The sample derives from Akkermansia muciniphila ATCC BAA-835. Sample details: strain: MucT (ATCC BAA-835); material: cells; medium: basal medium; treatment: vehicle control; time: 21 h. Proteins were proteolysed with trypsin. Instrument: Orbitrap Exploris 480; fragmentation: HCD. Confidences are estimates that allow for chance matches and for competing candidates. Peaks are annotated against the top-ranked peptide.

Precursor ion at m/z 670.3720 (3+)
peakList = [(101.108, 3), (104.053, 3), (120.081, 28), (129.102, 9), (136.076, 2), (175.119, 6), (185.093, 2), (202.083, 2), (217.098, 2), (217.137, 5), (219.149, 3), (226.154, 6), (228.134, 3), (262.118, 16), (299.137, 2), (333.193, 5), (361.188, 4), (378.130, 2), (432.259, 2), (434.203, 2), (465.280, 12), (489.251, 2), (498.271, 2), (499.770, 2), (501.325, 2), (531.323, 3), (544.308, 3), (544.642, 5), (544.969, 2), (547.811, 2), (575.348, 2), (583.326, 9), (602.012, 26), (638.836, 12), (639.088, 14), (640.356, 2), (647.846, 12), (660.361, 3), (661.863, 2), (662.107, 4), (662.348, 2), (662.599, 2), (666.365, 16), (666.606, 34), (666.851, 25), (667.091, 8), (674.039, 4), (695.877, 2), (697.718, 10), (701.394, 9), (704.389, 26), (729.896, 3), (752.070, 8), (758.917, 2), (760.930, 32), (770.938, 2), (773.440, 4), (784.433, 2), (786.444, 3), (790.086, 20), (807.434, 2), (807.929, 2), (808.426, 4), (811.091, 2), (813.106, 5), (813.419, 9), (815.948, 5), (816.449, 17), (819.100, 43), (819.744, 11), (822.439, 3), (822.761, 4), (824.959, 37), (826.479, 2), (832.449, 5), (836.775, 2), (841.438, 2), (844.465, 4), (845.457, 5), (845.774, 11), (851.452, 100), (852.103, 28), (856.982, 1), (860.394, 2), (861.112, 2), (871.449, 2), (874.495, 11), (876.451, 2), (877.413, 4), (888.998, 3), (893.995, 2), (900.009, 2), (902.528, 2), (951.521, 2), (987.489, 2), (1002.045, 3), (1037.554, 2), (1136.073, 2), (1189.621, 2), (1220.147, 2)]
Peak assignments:
y1+	175.119
y4+	501.325
y8++	498.271
y9++	547.811
y10++	583.326
y11++	647.846
y12++	704.389
y13++	760.930
y14++	824.959
y15++	874.495
b3+	262.118
b4+	361.188
b5+	489.251
b8+	844.465
y11-H2O++	638.836
y12-NH3++	695.877
y14-H2O++	815.948
y14-NH3++	816.449
a4+	333.193
imm F	120.081
Likeliest peptide: GGFVQLLEAVHEVEGIRR
ID confidence: likely
Competing matches: GGFVQLLEAVHEVEGLRR (long shot)